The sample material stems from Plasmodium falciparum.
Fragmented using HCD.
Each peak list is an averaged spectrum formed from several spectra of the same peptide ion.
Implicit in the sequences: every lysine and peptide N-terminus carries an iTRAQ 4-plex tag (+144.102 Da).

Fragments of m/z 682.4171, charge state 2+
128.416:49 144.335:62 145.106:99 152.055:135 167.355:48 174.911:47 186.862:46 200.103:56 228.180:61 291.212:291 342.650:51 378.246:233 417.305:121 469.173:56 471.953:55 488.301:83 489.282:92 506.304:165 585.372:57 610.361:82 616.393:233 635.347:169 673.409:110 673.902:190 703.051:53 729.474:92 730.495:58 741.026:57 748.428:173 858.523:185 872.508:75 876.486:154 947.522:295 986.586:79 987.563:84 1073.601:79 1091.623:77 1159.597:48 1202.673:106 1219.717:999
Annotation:
- 145.106: whole tag
- 200.103: internal AQ
- 291.212: y1
- 378.246: y2
- 417.305: b1
- 488.301: y3-H2O
- 489.282: y3-NH3
- 506.304: y3
- 616.393: b3
- 635.347: y4
- 673.409: precursor-H2O^2
- 673.902: precursor-NH3^2
- 729.474: b4
- 748.428: y5
- 858.523: b5
- 876.486: y6
- 947.522: y7
- 986.586: b6
- 1073.601: b7
Best hit: KAQLEQSK (near certain)
PTMs: only the fixed ones